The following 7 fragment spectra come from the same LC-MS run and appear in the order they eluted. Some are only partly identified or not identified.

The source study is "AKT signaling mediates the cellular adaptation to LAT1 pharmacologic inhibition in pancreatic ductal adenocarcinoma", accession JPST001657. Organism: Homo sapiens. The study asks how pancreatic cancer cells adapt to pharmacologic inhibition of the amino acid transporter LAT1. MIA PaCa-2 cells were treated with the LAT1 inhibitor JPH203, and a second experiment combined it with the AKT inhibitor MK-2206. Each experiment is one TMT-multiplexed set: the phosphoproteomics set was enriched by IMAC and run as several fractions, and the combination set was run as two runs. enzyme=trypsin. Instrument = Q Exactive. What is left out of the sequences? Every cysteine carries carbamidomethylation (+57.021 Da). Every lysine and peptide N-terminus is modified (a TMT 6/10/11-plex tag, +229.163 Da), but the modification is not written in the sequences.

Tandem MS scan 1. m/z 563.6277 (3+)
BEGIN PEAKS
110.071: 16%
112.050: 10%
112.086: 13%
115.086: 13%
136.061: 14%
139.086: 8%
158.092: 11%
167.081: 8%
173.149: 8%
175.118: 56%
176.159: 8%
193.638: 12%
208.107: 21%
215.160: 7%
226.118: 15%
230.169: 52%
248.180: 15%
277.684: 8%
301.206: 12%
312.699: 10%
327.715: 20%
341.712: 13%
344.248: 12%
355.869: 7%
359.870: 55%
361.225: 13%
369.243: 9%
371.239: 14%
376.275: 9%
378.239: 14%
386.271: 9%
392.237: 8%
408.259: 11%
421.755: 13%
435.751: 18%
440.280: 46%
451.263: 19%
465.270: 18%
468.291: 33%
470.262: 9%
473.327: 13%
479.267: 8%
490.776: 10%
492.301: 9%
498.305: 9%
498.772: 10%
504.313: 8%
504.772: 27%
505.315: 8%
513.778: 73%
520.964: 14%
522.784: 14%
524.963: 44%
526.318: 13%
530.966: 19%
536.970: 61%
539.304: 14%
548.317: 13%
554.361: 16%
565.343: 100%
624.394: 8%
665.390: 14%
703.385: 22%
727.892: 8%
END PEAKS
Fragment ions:
175.118  y_1+ +R
624.394  y_5+
312.699  y_5++
361.225  y_6++ +P
301.206  b_1+ +A
526.318  b_3+ +PQ
158.092  y_1-NH3+
530.966  prec-H3PO4+++
112.086  imm(R-NH3)
230.169  tag ion
Candidate: APQTSSS(+79.97)PPPVRR [low]; or APQTS(+79.97)SSPPPVRR [very low]; or APQT(+79.97)SSSPPPVRR [very low]; or APQTSS(+79.97)SPPPVRR [very low]
The doubt is over which residue is modified.

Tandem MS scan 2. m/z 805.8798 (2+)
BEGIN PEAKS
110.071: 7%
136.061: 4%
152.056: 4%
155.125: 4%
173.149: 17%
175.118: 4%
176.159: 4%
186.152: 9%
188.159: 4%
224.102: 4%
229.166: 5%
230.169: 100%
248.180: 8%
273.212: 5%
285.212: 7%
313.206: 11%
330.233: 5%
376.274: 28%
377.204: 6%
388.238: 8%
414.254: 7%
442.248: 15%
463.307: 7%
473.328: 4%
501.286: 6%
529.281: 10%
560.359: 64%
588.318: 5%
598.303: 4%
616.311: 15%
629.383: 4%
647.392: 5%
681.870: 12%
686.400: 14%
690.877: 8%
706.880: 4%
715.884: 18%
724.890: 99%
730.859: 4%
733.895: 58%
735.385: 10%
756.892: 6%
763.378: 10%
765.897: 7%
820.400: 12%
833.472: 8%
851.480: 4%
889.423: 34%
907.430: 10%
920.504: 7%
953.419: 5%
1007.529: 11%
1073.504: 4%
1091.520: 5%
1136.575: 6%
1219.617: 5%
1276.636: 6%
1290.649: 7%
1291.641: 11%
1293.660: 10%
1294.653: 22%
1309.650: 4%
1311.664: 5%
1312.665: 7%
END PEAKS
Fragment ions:
376.274  y_1+ +K
463.307  y_2+ +S
560.359  y_3+ +P
377.204  b_1+ +M(+15.99)
629.383  y_4-H3PO4+
686.400  y_5-H3PO4+
833.472  y_6-H3PO4+
920.504  y_7-H3PO4+
1007.529  y_8-H3PO4+
1136.575  y_9-H3PO4+
442.248  b_2-CH4SO+
529.281  b_3-CH4SO+
616.311  b_4-CH4SO+
763.378  b_5-CH4SO+
820.400  b_6-CH4SO+
953.419  b_7-H3PO4+
756.892  prec-H3PO4++
230.169  tag ion
Candidate: M(+15.99)ESSFGS(+79.97)PSK [low]; or M(+15.99)ESS(+79.97)FGSPSK [very low]; or M(+15.99)ES(+79.97)SFGSPSK [very low]
The doubt is over which residue is modified.

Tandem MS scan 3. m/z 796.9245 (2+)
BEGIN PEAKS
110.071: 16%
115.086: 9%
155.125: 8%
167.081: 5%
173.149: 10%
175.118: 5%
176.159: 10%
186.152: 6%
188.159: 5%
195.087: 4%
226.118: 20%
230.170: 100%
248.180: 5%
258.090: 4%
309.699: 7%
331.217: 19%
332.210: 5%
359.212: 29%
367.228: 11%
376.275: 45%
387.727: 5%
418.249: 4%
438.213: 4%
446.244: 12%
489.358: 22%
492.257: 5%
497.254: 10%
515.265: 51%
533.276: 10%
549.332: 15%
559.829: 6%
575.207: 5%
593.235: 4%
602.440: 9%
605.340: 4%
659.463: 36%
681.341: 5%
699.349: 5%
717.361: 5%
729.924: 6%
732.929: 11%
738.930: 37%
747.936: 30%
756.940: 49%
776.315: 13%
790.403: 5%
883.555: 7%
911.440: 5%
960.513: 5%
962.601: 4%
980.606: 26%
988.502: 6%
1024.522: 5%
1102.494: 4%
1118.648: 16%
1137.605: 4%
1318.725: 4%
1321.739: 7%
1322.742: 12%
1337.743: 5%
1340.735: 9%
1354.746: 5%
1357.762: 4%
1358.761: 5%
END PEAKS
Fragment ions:
376.275  y_1+ +K
489.358  y_2+ +L
602.440  y_3+ +L
659.463  y_4+ +G
883.555  y_6+ +SH
980.606  y_7+ +P
359.212  b_1+ +E
446.244  b_2+ +S
962.601  y_7-H2O+
515.265  b_3-H3PO4+
699.349  b_5-H3PO4+
331.217  a_1+
418.249  a_2+
747.936  prec-H3PO4++
492.257  int(PSHGL)
605.340  int(PSHGLL)
110.071  imm(H)
230.170  tag ion
Candidate: ESS(+79.97)PSHGLLK [very high]

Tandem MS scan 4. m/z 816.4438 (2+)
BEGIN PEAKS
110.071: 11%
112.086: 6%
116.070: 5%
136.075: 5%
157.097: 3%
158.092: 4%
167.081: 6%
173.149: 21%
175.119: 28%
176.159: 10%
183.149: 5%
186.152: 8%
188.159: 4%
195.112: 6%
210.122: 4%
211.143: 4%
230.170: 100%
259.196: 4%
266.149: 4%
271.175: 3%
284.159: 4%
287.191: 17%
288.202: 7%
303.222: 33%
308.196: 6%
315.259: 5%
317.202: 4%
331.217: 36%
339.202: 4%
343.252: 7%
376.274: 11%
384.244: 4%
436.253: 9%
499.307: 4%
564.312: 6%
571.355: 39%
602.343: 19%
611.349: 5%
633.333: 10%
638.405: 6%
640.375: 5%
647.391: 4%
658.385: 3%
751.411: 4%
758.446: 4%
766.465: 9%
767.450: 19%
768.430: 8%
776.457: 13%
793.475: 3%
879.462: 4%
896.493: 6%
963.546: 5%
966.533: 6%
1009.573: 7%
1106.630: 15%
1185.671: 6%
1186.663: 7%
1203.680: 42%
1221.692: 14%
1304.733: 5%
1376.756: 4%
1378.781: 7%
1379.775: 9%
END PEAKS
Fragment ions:
175.119  y_1+ +R
288.202  y_2+ +I
571.355  y_5+ +PSV
331.217  b_1+ +T
638.405  b_4+ +PPL
766.465  b_5+ +Q
158.092  y_1-NH3+
271.175  y_2-NH3+
640.375  y_6-H3PO4+
768.430  y_7-H3PO4+
896.493  y_8-H3PO4+
1009.573  y_9-H3PO4+
1106.630  y_10-H3PO4+
1203.680  y_11-H3PO4+
602.343  y_11-H3PO4++
963.546  b_7-H3PO4+
303.222  a_1+
767.450  prec-H3PO4++
183.149  int(PL-CO)
195.112  int(PP)
211.143  int(PL)
266.149  int(PSV-H2O)
284.159  int(PSV)
308.196  int(PPL)
339.202  int(PLQ)
436.253  int(PPLQ)
564.312  int(PPLQQ)
112.086  imm(R-NH3)
230.170  tag ion
Candidate: TPPLQQS(+79.97)PSVIR [very high]

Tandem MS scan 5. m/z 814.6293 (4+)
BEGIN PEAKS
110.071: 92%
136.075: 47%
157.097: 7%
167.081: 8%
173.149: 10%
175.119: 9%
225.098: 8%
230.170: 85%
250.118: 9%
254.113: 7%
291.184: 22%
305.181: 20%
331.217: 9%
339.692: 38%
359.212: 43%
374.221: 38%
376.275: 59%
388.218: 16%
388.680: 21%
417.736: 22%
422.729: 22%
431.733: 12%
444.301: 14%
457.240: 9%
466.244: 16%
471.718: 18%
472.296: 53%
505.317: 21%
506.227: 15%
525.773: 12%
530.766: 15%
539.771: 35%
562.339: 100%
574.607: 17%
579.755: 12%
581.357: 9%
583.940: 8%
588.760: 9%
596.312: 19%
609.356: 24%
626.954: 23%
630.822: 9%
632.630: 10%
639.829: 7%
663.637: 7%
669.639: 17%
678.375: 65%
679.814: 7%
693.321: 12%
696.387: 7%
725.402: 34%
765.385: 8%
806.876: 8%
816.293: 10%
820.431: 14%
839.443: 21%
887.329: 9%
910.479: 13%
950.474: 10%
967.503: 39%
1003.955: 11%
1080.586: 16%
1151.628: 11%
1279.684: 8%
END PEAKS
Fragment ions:
376.275  y_1+ +K
505.317  y_2+ +E
562.339  y_3+ +G
725.402  y_4+ +Y
839.443  y_5+ +N
910.479  y_6+ +A
967.503  y_7+ +G
1080.586  y_8+ +L
1151.628  y_9+ +A
1279.684  y_10+ +Q
359.212  b_1+ +E
472.296  b_2+ +L
609.356  b_3+ +H
305.181  b_3++
388.680  b_4++ +S(+79.97)
588.760  b_8++
950.474  y_7-NH3+
678.375  b_4-H3PO4+
339.692  b_4-H3PO4++
388.218  b_5-H3PO4++
431.733  b_6-H3PO4++
471.718  b_6-H2O++
539.771  b_8-H3PO4++
579.755  b_8-H2O++
596.312  b_9-H3PO4++
639.829  b_10-H3PO4++
679.814  b_10-H2O++
806.876  b_13-H3PO4++
1003.955  b_16-H3PO4++
331.217  a_1+
444.301  a_2+
581.357  a_3+
225.098  int(SH)
110.071  imm(H)
136.075  imm(Y)
230.170  tag ion
Candidate: ELHS(+79.97)PSSELSSCSHEQALGANYGEK [very high]

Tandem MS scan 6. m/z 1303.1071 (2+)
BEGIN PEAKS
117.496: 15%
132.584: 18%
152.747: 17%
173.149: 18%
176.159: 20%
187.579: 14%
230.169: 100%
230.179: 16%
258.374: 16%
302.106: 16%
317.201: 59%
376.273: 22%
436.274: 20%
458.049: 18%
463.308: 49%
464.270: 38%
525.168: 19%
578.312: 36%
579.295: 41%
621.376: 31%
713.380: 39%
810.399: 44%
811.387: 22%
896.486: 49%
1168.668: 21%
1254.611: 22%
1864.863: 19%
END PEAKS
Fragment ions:
376.273  y_1+ +K
463.308  y_2+ +S
621.376  y_4+ +SA
896.486  y_7+ +SST
317.201  b_1+ +S
464.270  b_2+ +F
578.312  b_3+ +N
810.399  b_5-H3PO4+
436.274  a_2+
230.169  tag ion
Candidate: SFNYS(+79.97)PNSSTSEVSSTSASK [moderate]; or SFNYSPNS(+79.97)STSEVSSTSASK [very low]; or SFNYSPNSSTS(+79.97)EVSSTSASK [very low]; or SFNYSPNSS(+79.97)TSEVSSTSASK [very low]
The doubt is over which residue is modified.

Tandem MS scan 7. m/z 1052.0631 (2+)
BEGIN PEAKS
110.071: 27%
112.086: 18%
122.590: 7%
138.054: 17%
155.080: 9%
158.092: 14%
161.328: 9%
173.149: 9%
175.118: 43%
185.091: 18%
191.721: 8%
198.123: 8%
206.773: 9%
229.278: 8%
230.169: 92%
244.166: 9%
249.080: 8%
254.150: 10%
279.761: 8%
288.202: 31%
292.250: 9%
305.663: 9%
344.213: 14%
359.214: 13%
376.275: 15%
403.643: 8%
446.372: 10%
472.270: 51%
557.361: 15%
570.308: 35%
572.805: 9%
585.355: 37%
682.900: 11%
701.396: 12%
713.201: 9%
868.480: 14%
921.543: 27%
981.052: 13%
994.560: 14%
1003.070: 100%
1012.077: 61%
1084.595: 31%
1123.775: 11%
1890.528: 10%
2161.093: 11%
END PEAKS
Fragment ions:
175.118  y_1+ +R
288.202  y_2+ +I
1084.595  y_9+
344.213  b_1+ +N
472.270  b_2+ +Q
585.355  b_3+ +I
158.092  y_1-NH3+
921.543  b_6-H3PO4+
557.361  a_3+
1003.070  prec-H3PO4++
112.086  imm(R-NH3)
230.169  tag ion
Candidate: NQIPRT(+79.97)PENLITEIR [high]